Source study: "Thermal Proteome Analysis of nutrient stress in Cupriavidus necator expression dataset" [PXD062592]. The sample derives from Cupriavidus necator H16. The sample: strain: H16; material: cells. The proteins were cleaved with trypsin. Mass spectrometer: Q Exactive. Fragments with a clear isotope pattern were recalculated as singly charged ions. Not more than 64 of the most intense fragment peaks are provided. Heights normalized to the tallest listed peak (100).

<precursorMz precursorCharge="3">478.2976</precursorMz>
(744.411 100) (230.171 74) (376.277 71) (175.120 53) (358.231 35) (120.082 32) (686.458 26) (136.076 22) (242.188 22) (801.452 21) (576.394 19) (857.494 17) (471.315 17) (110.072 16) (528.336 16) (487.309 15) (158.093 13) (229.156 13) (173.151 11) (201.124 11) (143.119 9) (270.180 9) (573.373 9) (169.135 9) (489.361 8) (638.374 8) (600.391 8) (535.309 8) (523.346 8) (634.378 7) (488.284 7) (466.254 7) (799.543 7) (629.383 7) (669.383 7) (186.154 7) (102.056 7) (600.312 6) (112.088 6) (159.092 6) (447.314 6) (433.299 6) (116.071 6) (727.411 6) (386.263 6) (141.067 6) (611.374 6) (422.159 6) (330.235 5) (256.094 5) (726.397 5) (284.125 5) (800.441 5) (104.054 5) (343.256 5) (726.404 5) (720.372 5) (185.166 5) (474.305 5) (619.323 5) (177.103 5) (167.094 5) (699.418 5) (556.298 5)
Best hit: (tmt)-QIGTDLVTK(tmt), confident, 99%
Mass error: +0.5 ppm
Intensity explained: 42%
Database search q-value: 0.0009
Measured neutral mass: 1431.871 Da
What each peak is: 230.171: whole tag | 330.235: a1 | 358.231: b1 | 376.277: y1 | 471.315: b2 | 528.336: b3 | 576.394: y3 | 611.374: b4-H2O | 629.383: b4 | 726.397: b5-H2O | 744.411: b5 | 857.494: b6